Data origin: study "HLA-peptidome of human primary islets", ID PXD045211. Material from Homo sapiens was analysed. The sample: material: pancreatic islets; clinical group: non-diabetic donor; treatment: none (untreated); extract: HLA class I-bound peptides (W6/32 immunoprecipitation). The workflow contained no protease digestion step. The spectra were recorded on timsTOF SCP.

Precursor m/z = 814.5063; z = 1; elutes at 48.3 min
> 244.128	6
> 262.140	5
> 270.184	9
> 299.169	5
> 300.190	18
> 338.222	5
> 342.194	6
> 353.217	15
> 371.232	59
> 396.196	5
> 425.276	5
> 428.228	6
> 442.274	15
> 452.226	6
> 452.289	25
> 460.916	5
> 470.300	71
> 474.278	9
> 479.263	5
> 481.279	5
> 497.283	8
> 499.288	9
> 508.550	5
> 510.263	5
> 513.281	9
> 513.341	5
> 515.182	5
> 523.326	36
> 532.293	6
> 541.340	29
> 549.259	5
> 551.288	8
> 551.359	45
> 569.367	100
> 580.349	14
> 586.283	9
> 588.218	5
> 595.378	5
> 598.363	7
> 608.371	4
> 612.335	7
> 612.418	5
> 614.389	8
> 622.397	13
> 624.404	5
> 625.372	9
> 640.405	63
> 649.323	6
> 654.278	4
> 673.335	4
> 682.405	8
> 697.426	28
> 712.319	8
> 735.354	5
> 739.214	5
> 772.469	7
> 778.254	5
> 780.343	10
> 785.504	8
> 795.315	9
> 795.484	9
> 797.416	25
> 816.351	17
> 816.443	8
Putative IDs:
1. TVVAVVAGV (prob. 99%)
Chemical formula: C37H67N9O11 | Calculated mass: 813.4960 Da | Precursor error: +3.7 ppm | Intensity explained: 52% | Backbone bonds with an ion: 7 of 8 | Source protein: Neutral amino acid transporter B(0) (SLC1A5, Q15758) | Measured neutral mass: 813.499 Da | Residues the ladder does not order: T1-V2
Fragment assignments:
> 244.128	6 "?"
> 262.140	5 "?"
> 270.184	9 "internal VVA"
> 299.169	5 "?"
> 300.190	18 "b_3"
> 338.222	5 "?"
> 342.194	6 "?"
> 353.217	15 "b_4-H2O"
> 371.232	59 "b_4"
> 396.196	5 "?"
> 425.276	5 "?"
> 428.228	6 "?"
> 442.274	15 "?"
> 452.226	6 "?"
> 452.289	25 "b_5-H2O"
> 460.916	5 "?"
> 470.300	71 "b_5"
> 474.278	9 "?"
> 479.263	5 "?"
> 481.279	5 "?"
> 497.283	8 "?"
> 499.288	9 "?"
> 508.550	5 "?"
> 510.263	5 "?"
> 513.281	9 "?"
> 513.341	5 "?"
> 515.182	5 "?"
> 523.326	36 "?"
> 532.293	6 "?"
> 541.340	29 "?"
> 549.259	5 "?"
> 551.288	8 "?"
> 551.359	45 "b_6-H2O"
> 569.367	100 "b_6"
> 580.349	14 "?"
> 586.283	9 "?"
> 588.218	5 "?"
> 595.378	5 "?"
> 598.363	7 "?"
> 608.371	4 "?"
> 612.335	7 "?"
> 612.418	5 "a_7"
> 614.389	8 "y_7"
> 622.397	13 "b_7-H2O"
> 624.404	5 "?"
> 625.372	9 "?"
> 640.405	63 "b_7"
> 649.323	6 "?"
> 654.278	4 "?"
> 673.335	4 "?"
> 682.405	8 "?"
> 697.426	28 "b_8"
> 712.319	8 "?"
> 735.354	5 "?"
> 739.214	5 "?"
> 772.469	7 "?"
> 778.254	5 "?"
> 780.343	10 "?"
> 785.504	8 "?"
> 795.315	9 "?"
> 795.484	9 "?"
> 797.416	25 "?"
> 816.351	17 "?"
> 816.443	8 "?"